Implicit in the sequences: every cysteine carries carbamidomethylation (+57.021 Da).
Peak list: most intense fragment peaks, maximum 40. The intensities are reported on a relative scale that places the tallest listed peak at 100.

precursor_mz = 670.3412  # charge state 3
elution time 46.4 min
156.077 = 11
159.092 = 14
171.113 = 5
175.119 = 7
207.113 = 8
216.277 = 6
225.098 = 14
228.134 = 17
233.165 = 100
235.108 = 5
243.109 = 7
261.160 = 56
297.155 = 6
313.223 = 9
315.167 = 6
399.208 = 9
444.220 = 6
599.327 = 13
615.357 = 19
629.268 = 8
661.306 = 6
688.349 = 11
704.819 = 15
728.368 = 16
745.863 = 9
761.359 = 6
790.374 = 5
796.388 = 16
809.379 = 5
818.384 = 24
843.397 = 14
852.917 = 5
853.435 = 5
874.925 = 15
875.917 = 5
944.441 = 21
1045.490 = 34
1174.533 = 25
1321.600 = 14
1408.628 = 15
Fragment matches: 156.077 is y1 | 243.109 is y2 | 399.208 is y3 | 599.327 is y5 | 728.368 is y6 | 843.397 is y7 | 944.441 is y8 | 1045.490 is y9 | 1174.533 is y10 | 1321.600 is y11 | 661.306 is y11^2 | 1408.628 is y12 | 704.819 is y12^2 | 761.359 is y13^2 | 818.384 is y15^2 | 874.925 is y16^2 | 261.160 is b2 | 225.098 is y2-18 | 809.379 is y15-18^2 | 233.165 is a2 | 171.113 is int(IG) | 207.113 is int(SF-28) | 228.134 is int(IGG) | 235.108 is int(SF) | 315.167 is int(GGLS)
Leading candidate: LFIGGLSFETTDESLRSH
How sure: 90%
Monoisotopic mass: 2007.9902 Da | Error: +5.8 ppm | Explained intensity: 78% | Bond coverage: 14 of 17 | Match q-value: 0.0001

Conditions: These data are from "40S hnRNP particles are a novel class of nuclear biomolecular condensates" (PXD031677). Origin (species): Homo sapiens. The proteins had been digested by trypsin.